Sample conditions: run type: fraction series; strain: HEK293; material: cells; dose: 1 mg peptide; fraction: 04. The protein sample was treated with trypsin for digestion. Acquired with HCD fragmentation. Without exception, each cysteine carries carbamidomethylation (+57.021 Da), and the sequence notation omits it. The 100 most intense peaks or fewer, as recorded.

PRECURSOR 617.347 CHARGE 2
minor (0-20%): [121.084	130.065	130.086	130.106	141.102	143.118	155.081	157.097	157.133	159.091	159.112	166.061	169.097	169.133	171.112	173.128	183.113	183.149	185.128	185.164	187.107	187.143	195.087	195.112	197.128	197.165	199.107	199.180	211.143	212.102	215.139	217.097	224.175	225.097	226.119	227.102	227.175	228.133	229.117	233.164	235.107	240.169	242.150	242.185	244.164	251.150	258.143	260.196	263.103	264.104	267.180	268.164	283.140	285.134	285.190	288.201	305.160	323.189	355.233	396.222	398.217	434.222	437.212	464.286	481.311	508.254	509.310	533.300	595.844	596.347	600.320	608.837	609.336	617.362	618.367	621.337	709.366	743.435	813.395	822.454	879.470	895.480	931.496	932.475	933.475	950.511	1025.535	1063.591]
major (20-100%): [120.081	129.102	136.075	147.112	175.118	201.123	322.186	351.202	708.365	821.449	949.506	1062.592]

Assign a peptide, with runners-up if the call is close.
(carb)-KLQLSLADFR (99%)

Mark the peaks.
  120.08 imm. F
  121.08 imm. F isotope
  157.13 internal LA-28
  173.13 internal LS-28
  175.12 y1
  183.11 internal LS-18
  185.13 internal LA
  201.12 internal LS
  235.11 internal DF-28
  242.15 internal LQ
  263.10 internal DF
  267.18 b2-18
  268.16 b2-17
  285.19 b2
  305.16 y2-17
  322.19 y2
  323.19 y2 isotope
  355.23 internal LQL
  396.22 b3-17
  437.21 y3
  508.25 y4
  509.31 b4-17
  608.84 precursor-17^2+
  609.34 precursor-17^2+ isotope
  621.34 y5
  708.37 y6
  709.37 y6 isotope
  821.45 y7
  822.45 y7 isotope
  895.48 b8-17
  931.50 y8-18
  932.48 y8-17
  933.48 y8-17 isotope
  949.51 y8
  950.51 y8 isotope
  1062.59 y9
  1063.59 y9 isotope

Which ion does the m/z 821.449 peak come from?
Identity of m/z 821.449: y7 - the last 7 residues (LSLADFR), charge 1+.

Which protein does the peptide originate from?
Pescadillo homolog (PES1, O00541), residues 26 to 35.

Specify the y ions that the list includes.
y1, y2, y3, y4, y5, y6, y7, y8 and y9.